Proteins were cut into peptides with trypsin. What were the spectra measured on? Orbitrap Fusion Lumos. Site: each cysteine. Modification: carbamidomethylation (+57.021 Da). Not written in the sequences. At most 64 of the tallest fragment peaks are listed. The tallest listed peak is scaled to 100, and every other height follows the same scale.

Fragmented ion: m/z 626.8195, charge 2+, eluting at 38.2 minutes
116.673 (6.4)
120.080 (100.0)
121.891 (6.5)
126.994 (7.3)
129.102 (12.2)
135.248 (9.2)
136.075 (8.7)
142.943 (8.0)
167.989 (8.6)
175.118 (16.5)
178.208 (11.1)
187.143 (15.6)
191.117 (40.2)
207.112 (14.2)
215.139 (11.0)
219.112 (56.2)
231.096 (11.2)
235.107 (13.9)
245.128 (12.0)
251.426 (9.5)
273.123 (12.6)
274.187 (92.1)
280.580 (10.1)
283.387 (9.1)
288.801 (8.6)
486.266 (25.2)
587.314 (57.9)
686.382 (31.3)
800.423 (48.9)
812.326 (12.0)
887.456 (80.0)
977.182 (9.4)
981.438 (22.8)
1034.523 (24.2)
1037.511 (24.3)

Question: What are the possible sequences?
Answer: FAFSNVTPDVR (0.99)

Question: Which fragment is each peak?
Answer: 120.080 (immonium F) | 175.118 (y1) | 191.117 (a2) | 207.112 (internal FS-CO) | 219.112 (b2) | 235.107 (internal FS) | 274.187 (y2) | 486.266 (y4) | 587.314 (y5) | 686.382 (y6) | 800.423 (y7) | 887.456 (y8) | 1034.523 (y9)